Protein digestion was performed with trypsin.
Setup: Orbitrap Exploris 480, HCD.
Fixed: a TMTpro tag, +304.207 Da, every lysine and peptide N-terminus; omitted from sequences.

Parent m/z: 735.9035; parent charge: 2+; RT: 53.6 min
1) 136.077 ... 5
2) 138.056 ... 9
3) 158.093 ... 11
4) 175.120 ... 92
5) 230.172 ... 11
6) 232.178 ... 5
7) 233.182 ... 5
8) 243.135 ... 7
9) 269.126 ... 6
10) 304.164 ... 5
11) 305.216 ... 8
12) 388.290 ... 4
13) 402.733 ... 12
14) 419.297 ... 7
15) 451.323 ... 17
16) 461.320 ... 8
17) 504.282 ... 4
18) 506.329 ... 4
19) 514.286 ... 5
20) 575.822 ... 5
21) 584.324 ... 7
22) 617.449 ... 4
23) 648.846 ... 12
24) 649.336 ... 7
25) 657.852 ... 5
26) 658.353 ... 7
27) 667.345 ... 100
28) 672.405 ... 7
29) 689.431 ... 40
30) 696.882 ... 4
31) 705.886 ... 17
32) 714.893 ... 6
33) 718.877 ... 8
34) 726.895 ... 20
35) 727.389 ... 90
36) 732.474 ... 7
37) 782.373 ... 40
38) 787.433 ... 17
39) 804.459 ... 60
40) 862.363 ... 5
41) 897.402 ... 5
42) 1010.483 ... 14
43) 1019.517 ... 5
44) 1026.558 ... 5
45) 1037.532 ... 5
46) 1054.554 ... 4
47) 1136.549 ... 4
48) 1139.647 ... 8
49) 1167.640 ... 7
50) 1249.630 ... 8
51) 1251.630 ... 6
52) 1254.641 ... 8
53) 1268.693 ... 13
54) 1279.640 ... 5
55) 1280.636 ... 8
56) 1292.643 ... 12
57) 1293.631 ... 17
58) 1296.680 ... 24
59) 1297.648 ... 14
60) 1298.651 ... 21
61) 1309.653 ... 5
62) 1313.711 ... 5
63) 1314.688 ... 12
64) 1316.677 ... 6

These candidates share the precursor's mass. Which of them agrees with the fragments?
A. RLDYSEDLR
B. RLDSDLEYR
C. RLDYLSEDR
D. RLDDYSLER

The answer is RLDDYSLER, option D.

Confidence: 0.99
Assignments:
y1	175.120
y2	304.164
y4	504.282
y5	667.345
y6	782.373
y7	897.402
y8	1010.483
b1	461.320
b3	689.431
b4	804.459
b4^2+	402.733
b6	1054.554
b7	1167.640
b7^2+	584.324
b8	1296.680
b8^2+	648.846
y1-NH3	158.093
y5-H2O	649.336
b3-NH3	672.405
b4-NH3	787.433
b6-NH3	1037.532
a6	1026.558
a7	1139.647
a8	1268.693
prec-H2O^2+	726.895
prec-NH3^2+	727.389
internal LE	243.135
imm. Y	136.077
whole tag	305.216